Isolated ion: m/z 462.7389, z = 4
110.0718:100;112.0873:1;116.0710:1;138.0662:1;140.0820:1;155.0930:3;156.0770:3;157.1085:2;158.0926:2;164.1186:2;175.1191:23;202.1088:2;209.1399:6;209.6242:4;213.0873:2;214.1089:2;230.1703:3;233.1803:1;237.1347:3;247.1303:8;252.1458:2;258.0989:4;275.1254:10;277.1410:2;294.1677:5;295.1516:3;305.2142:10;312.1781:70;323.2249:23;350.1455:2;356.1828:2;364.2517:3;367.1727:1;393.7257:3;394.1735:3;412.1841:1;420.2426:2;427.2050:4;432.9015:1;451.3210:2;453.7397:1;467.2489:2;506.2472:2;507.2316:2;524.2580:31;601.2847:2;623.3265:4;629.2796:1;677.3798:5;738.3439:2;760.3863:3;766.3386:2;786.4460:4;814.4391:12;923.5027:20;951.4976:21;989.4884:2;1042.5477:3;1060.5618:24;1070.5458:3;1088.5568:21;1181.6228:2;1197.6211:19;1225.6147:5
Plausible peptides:
#1 [+304.2071]-VSGEHHHHVPDHR: confident, 99%
Elemental formula: C73[13C]7H119N27[15N]2O22
Monoisotopic mass: 1846.9260 Da
Error: +0.3 ppm
Explained intensity: 83%
Cleavages seen: 9 of 12
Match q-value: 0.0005
Precursor neutral mass: 1846.926 Da
Specificity: one end was not made by the enzyme
Residues whose order the peaks leave open: V1-E4
Fragment ions: 110.0718 immonium H | 112.0873 immonium R-NH3 | 157.1085 y1-H2O | 158.0926 y1-NH3 | 175.1191 y1 | 209.1399 int. HV-CO | 213.0873 int. PD | 214.1089 y3 2+ | 237.1347 int. HV | 247.1303 int. HH-CO | 275.1254 int. HH | 294.1677 y2-H2O | 295.1516 y2-NH3 | 305.2142 cleaved tag | 312.1781 y2 | 350.1455 int. PDH | 412.1841 int. HHH | 427.2050 y3 | 467.2489 b6-H2O 2+ | 506.2472 y4-H2O | 507.2316 y4-NH3 | 524.2580 y4 | 623.3265 y5 | 677.3798 b4 | 760.3863 y6 | 786.4460 a5 | 814.4391 b5 | 923.5027 a6 | 951.4976 b6 | 1060.5618 a7 | 1070.5458 b7-H2O | 1088.5568 b7 | 1197.6211 a8 | 1225.6147 b8

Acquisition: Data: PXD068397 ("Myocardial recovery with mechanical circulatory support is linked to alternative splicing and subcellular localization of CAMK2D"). Sample source (organism): Homo sapiens. Protein digestion was performed with trypsin. The mass spectrometer was Q Exactive HF-X. Multiply charged fragments may be listed at their singly charged m/z, since the data were charge-deconvoluted.